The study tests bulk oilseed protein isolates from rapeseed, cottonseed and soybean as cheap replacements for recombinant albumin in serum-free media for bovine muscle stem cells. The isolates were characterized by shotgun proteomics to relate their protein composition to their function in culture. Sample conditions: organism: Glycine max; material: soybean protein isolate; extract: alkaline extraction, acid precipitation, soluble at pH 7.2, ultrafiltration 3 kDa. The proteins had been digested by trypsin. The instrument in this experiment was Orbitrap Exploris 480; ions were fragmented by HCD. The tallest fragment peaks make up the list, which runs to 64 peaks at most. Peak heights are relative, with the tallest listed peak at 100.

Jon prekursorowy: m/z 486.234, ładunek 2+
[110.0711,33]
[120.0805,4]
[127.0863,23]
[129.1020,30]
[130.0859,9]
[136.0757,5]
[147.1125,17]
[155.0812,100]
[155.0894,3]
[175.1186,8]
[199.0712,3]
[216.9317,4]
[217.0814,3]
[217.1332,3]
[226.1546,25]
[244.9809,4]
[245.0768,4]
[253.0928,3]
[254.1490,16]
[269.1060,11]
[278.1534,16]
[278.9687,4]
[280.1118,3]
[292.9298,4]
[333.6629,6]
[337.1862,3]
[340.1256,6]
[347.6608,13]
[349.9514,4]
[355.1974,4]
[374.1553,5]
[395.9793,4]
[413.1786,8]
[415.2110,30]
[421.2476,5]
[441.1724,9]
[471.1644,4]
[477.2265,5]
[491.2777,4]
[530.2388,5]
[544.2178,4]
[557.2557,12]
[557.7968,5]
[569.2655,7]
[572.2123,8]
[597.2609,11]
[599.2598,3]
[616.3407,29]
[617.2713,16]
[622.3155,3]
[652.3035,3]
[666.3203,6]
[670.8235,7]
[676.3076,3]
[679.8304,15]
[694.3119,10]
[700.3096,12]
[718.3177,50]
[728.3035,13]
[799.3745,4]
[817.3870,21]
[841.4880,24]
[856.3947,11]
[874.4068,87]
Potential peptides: {"PGVTSDHMK": "firm, 99%"}
Theoretical neutral mass: 970.4542 Da
Share of listed intensity explained: 74%
Backbone bonds with an ion: 8 of 8
Source protein: Uncharacterized protein (LOC100306653, C6T0B5)
Location: 57-65
Organism: Glycine max
Observed mass: 970.453 Da
Stretches of unproven order: none
Peaks accounted for:
[110.0711,33] Imm-H
[120.0805,4] ?
[127.0863,23] a2+
[129.1020,30] y1-H2O+
[130.0859,9] y1-NH3+
[136.0757,5] ?
[147.1125,17] y1+
[155.0812,100] b2+
[155.0894,3] ?
[175.1186,8] ?
[199.0712,3] ?
[216.9317,4] ?
[217.0814,3] ?
[217.1332,3] ?
[226.1546,25] a3+
[244.9809,4] ?
[245.0768,4] ?
[253.0928,3] internal DH
[254.1490,16] b3+
[269.1060,11] internal HM
[278.1534,16] y2+
[278.9687,4] ?
[280.1118,3] ?
[292.9298,4] ?
[333.6629,6] ?
[337.1862,3] b4-H2O+
[340.1256,6] internal SDH
[347.6608,13] b7++
[349.9514,4] ?
[355.1974,4] b4+
[374.1553,5] ?
[395.9793,4] ?
[413.1786,8] b8++
[415.2110,30] y3+
[421.2476,5] ?
[441.1724,9] internal TSDH
[471.1644,4] internal SDHM
[477.2265,5] p-H2O++
[491.2777,4] ?
[530.2388,5] y4+
[544.2178,4] ?
[557.2557,12] b6+
[557.7968,5] ?
[569.2655,7] ?
[572.2123,8] ?
[597.2609,11] ?
[599.2598,3] y5-H2O+
[616.3407,29] ?
[617.2713,16] y5+
[622.3155,3] ?
[652.3035,3] ?
[666.3203,6] a7+
[670.8235,7] ?
[676.3076,3] b7-H2O+
[679.8304,15] ?
[694.3119,10] b7+
[700.3096,12] y6-H2O+
[718.3177,50] y6+
[728.3035,13] ?
[799.3745,4] y7-H2O+
[817.3870,21] y7+
[841.4880,24] ?
[856.3947,11] y8-H2O+
[874.4068,87] y8+